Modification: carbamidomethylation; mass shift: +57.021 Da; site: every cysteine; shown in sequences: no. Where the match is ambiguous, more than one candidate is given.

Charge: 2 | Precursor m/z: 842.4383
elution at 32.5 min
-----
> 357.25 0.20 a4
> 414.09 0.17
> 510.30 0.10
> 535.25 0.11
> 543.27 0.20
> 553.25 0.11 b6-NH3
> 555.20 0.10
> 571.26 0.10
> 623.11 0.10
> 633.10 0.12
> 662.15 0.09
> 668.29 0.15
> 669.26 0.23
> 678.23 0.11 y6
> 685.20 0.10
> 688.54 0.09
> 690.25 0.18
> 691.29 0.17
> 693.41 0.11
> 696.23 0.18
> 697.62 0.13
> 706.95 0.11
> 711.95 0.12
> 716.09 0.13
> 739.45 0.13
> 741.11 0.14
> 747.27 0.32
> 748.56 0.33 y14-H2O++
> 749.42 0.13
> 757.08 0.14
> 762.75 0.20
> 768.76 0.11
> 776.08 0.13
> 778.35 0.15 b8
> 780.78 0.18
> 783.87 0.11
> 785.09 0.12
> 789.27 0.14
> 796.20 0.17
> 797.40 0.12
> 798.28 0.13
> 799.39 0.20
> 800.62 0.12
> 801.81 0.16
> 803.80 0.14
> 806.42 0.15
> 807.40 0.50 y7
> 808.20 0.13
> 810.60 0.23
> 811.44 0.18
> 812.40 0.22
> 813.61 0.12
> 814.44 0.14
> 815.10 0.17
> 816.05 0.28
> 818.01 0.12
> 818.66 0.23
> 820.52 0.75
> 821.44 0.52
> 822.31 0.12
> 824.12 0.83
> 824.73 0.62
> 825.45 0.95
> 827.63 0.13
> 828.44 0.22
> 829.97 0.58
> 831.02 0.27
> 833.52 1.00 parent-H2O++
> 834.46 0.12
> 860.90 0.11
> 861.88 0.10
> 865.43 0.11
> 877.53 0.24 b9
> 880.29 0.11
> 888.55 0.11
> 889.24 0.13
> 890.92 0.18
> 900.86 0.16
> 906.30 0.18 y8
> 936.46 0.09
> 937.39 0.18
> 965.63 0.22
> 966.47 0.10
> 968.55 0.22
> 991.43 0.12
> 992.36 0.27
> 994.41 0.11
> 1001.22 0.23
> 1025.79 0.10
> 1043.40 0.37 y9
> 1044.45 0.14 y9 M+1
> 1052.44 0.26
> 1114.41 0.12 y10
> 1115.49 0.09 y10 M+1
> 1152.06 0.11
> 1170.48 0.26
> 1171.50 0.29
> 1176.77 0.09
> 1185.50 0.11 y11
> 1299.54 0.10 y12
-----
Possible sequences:
1) GITINAAHVEYSTAAR[Label:13C(6)15N(4)]	confident
Modified residues: a heavy SILAC label on R16 | Calculated monoisotopic mass: 1682.8616 Da | Intensity explained: 19% | Backbone bonds with an ion: 7 of 15 | From protein: Elongation factor Tu, mitochondrial (TUFM, P49411) | Position in protein: 108-123 | Species: Homo sapiens | Precursor neutral mass: 1682.862 Da

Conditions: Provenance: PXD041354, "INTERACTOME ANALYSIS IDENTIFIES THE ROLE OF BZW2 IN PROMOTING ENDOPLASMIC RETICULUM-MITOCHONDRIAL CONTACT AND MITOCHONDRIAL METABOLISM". Derived from Homo sapiens. Recorded for this sample: strain: HEK293; material: cells; genotype: stable BZW2 expression; extract: anti-FLAG immunoprecipitation. The peptides result from digestion with trypsin. The instrument in this experiment was Orbitrap Fusion; ions were fragmented by CID. MS2 resolution: low (0.5 m/z tolerance).